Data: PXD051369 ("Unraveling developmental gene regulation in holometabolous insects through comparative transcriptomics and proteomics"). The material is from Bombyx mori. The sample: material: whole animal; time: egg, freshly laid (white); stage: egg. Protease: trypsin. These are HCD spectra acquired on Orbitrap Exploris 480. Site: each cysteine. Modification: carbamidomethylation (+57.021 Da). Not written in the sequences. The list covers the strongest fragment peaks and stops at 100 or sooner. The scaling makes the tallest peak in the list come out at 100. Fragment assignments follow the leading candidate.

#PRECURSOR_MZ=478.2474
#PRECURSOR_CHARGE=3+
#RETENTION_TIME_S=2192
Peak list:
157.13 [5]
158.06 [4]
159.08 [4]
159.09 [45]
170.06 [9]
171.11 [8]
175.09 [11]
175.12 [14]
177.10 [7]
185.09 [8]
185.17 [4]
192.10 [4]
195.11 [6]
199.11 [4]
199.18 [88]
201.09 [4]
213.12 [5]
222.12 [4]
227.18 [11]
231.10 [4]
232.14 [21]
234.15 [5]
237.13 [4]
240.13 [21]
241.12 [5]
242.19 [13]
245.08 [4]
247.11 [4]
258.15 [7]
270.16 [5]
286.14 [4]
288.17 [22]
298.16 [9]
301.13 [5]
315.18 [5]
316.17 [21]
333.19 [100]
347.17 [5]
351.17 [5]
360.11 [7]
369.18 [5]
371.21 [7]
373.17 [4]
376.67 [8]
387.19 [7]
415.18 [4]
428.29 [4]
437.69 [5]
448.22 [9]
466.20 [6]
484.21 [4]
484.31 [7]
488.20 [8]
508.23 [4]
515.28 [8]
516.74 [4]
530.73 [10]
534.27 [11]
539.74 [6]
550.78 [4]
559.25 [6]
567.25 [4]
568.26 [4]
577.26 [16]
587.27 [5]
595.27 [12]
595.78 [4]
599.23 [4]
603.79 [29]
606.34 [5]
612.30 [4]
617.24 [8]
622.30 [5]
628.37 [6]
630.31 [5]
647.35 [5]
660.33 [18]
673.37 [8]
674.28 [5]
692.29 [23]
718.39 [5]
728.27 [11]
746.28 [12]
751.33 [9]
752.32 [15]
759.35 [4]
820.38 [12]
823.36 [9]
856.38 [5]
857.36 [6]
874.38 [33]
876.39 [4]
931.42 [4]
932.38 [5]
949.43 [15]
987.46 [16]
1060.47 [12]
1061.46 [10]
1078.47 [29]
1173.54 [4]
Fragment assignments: y2 = 333.19, y3 = 448.22, y4 = 577.26, y5 = 692.29, y6 = 820.38, y7 = 949.43, y8 = 1078.47, y8++ = 539.74, y9++ = 603.79, y10++ = 660.33, b2 = 227.18, b4 = 484.31, b9++ = 550.78, y2-H2O = 315.18, y2-NH3 = 316.17, y4-H2O = 559.25, y5-H2O = 674.28, y7-H2O = 931.42, y8-H2O = 1060.47, y8-NH3 = 1061.46, y8-H2O++ = 530.73, y9-NH3++ = 595.27, b4-NH3++ = 234.15, a2 = 199.18, internal KE-H2O = 240.13, internal LK = 242.19, internal DE = 245.08, internal KE = 258.15, internal DED = 360.11, internal KEE-H2O = 369.18, internal KEE = 387.19, internal KDED = 488.20, internal KEEK = 515.28, imm W = 159.09
Call: LLKEEKDEDWK
Certainty: very high
Elemental formula: C64H101N15O22
Calculated mass: 1431.7246 Da
Share of listed intensity explained: 56%
Bond coverage: 9 of 10
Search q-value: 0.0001
Protein match: 1,4-alpha-glucan branching enzyme (A0A8R2GAR6)
Residues: 431-441
Taxon: Bombyx mori
Residues whose order the peaks leave open: W10-K11